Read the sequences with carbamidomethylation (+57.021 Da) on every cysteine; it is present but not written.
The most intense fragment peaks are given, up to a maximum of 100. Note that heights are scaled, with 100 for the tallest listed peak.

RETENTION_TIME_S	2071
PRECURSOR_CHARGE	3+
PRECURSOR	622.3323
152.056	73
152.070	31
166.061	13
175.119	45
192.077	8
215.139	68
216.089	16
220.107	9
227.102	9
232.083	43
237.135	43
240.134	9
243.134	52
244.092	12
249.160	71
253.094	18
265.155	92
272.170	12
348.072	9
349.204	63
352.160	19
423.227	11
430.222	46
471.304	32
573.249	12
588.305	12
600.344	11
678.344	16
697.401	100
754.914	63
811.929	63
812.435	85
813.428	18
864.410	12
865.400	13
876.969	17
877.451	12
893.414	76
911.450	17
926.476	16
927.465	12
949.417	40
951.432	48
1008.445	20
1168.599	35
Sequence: LENPARTEEKPEAKPR - 0.99
Molecular formula: C79H133N25O27
Precursor error: -2.8 ppm
Explained intensity: 43%
Cleavages seen: 8 of 15
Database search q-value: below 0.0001
Taxon: Ruegeria pomeroyi
Residues whose order the peaks leave open: L1-E2, P4-E8, E9-K10, A13-K14
Peak annotations: 175.119 (y1+), 215.139 (a2+), 243.134 (b2+), 272.170 (y2+), 349.204 (y6++), 471.304 (y4+), 600.344 (y5+), 697.401 (y6+), 754.914 (y13++), 811.929 (y14++), 812.435 (y14++ iso1), 911.450 (b8+), 1168.599 (b10+)

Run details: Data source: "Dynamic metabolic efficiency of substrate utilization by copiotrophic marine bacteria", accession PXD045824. Organisms in this study: Alteromonas macleodii and Ruegeria pomeroyi DSS-3. Sample conditions: strain: DSS-3; material: cells; medium: glucose + acetate. Proteolysis: trypsin. Run on Orbitrap Fusion.